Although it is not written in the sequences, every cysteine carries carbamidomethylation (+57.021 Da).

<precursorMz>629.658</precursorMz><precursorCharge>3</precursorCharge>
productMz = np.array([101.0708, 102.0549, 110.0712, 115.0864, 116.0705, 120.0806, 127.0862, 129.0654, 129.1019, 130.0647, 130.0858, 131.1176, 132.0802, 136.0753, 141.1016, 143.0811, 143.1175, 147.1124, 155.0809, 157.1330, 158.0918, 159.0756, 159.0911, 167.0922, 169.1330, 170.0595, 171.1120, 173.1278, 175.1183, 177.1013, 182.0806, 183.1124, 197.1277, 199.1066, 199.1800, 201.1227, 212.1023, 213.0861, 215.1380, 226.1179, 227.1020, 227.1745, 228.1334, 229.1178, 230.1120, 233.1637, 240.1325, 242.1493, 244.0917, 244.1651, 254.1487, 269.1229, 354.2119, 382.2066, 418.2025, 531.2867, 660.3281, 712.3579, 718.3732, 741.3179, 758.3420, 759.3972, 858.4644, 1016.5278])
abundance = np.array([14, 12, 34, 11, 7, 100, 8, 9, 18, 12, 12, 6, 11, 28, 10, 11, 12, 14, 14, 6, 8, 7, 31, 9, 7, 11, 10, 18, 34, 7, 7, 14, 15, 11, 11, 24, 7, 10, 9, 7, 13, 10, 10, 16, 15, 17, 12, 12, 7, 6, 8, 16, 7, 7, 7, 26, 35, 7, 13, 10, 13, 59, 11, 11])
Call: WNTENLLGTVVEIQDR
Probability: 99%
Next best: nothing close
Theoretical neutral mass: 1885.9534 Da
Bonds covered: 8 of 15
Peaks accounted for: 759.3972 -> y6, 660.3281 -> y5, 175.1183 -> y1, 159.0911 -> Imm-W, 531.2867 -> y4, 101.0708 -> Imm-Q, 758.3420 -> b6, 102.0549 -> Imm-E, 1016.5278 -> y9, 858.4644 -> y7, 741.3179 -> b6-NH3, 158.0918 -> y1-NH3, 418.2025 -> y3

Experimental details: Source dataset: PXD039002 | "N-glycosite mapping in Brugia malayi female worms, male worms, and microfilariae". Organism: Brugia malayi. Conditions of this sample: material: microfilariae; time: microfilariae; treatment: PNGase F deglycosylation in 18O water; extract: total tryptic peptides (no enrichment). Peptides were generated by digestion with trypsin. Spectra were acquired by HCD fragmentation; the instrument was Q Exactive.